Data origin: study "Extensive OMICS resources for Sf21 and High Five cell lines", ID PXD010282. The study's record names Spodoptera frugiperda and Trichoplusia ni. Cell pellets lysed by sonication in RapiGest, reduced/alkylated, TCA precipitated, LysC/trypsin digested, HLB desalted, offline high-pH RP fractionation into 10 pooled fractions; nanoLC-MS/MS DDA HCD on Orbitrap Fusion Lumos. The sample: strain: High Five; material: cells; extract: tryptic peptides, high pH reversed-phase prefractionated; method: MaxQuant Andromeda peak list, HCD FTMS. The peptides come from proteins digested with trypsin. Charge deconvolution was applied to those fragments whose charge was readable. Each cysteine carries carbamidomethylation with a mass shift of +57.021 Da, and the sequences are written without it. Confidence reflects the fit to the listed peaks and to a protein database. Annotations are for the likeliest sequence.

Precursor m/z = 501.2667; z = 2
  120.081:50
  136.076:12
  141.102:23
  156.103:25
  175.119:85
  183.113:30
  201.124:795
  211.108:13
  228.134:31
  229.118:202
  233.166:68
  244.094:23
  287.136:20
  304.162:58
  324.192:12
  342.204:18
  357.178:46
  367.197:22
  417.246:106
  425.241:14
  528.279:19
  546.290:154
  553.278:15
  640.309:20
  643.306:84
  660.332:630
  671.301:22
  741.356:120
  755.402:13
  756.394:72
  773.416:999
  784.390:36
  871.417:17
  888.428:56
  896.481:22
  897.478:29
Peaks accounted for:
175.119,y1 +R
304.162,y2 +E
417.246,y3 +I
546.290,y4 +E
660.332,y5 +N
773.416,y6 +L
229.118,b2 +DI
342.204,b3 +L
287.136,y2-17
528.279,y4-18
643.306,y5-17
755.402,y6-18
756.394,y6-17
211.108,b2-18
324.192,b3-18
201.124,a2
228.134,internal LN
244.094,internal NE
357.178,internal LNE
Best hit: DILNEIER, 0.50 / DLINEIER, 0.50
The I/L forms fit the peaks equally well.
Measured neutral mass: 1000.519 Da